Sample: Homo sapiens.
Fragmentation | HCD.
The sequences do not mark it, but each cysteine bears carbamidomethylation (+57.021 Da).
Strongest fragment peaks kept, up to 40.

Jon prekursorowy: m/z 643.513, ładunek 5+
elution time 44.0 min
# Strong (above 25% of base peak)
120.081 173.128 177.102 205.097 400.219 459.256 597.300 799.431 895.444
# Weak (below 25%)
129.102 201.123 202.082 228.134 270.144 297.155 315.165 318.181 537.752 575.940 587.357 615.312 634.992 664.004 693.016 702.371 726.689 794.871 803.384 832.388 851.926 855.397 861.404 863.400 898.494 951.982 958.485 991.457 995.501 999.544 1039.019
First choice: GFLNSLSSDDTSSLSSNHDHLTVPDKPAGSK [0.99]
Mods: none
Chemical formula: C135H213N39O52
Calculated mass: 3212.5222 Da
Share of listed intensity explained: 88%
Assignments: 459.26: y5; 587.36: y6; 702.37: y7; 799.43: y8; 400.22: y8²⁺; 898.49: y9; 999.54: y10; 851.93: y16²⁺; 895.44: y17²⁺; 597.30: y17³⁺; 951.98: y18²⁺; 634.99: y18³⁺; 995.50: y19²⁺; 664.00: y19³⁺; 1039.02: y20²⁺; 693.02: y20³⁺; 726.69: y21³⁺; 803.38: y23³⁺; 832.39: y24³⁺; 861.40: y25³⁺; 205.10: b2; 318.18: b3; 129.10: y1-H2O; 615.31: b6-NH3; 177.10: a2; 173.13: internal SL-CO; 201.12: internal SL; 202.08: internal NS; 228.13: internal LN; 297.16: internal LNS-H2O; 315.17: internal LNS; 120.08: immonium F